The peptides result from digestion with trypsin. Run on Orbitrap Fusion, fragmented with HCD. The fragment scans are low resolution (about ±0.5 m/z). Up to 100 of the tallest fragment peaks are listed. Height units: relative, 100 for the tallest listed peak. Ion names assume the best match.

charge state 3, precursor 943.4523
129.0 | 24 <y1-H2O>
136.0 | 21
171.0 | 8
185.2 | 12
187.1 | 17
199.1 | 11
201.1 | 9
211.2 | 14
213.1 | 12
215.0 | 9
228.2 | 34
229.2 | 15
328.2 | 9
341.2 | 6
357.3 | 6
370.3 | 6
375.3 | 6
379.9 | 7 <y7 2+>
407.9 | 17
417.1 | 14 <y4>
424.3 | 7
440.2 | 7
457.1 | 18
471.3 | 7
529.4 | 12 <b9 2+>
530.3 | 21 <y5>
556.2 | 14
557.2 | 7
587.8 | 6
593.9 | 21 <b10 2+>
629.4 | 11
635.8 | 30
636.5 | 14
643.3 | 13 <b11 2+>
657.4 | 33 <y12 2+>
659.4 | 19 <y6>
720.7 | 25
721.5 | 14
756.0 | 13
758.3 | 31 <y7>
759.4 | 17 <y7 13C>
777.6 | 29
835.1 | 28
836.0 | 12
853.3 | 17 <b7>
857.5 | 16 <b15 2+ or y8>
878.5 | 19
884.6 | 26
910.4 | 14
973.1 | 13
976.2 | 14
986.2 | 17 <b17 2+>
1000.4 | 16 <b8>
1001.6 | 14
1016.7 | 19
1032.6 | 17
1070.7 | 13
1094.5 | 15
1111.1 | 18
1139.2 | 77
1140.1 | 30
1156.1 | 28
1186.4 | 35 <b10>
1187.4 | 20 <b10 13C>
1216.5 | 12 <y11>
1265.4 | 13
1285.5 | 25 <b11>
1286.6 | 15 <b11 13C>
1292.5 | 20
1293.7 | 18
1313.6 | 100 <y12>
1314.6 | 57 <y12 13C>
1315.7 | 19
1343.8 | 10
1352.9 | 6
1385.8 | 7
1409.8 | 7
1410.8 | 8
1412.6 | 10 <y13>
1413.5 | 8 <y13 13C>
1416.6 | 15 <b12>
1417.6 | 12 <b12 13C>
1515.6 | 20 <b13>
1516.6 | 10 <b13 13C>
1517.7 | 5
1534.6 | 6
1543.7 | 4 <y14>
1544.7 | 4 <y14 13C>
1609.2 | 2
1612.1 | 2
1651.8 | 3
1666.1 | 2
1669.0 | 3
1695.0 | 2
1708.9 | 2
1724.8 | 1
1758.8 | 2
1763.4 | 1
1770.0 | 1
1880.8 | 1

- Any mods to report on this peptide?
  No, none to report.

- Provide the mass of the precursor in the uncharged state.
  Applying (m/z − 1.00728) × 3 yields 2827.335 Da.

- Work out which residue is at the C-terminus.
  Q (glutamine).

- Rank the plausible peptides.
  1. LHNMEDLFGEVMVPTEEVVEIRGGQ 0.90

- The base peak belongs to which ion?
  The signal at m/z 1313.6 is annotated y12: the last 12 residues (PTEEVVEIRGGQ), charge 1+.

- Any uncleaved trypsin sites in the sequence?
  Yes, 1: after R22.

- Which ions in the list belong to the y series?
  y4, y5, y6, y7, y11, y12, y13 and y14.